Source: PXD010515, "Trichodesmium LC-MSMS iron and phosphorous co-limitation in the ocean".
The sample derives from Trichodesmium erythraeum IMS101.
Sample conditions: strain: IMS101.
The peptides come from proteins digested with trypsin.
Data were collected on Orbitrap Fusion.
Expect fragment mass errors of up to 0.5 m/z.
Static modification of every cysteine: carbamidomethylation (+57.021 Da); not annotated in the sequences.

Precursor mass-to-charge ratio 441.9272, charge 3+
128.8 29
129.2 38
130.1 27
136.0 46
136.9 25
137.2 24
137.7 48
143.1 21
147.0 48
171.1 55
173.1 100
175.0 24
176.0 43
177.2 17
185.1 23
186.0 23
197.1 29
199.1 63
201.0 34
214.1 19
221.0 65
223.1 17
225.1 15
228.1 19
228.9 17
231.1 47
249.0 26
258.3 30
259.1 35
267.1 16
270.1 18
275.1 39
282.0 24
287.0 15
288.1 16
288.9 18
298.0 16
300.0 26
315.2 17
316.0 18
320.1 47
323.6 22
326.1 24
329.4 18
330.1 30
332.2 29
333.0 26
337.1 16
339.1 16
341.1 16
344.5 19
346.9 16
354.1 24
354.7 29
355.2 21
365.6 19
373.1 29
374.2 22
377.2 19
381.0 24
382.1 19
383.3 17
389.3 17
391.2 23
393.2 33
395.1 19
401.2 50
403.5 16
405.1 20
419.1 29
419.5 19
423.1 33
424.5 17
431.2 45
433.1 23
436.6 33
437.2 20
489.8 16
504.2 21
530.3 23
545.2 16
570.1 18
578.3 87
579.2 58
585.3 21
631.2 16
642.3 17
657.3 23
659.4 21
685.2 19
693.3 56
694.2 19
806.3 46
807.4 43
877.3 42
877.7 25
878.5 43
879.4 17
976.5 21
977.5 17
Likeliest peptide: FTVVAIDFGVKK
Match probability: 99%
Next best: none
Molecular formula: C64H102N14O16
Mass error: -0.0 ppm
Cleavages seen: 10 of 11
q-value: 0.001
Protein match: Carbamoyl phosphate synthase small chain (carA, Q112P0)
Order not fixed by the main ion series: F1-T2
Marked peaks:
147.0,y1
221.0,a2
249.0,b2
275.1,y2
320.1,a3
374.2,y3
431.2,y4
578.3,y5
693.3,y6
694.2,y6 13C
806.3,y7
877.3,y8
976.5,y9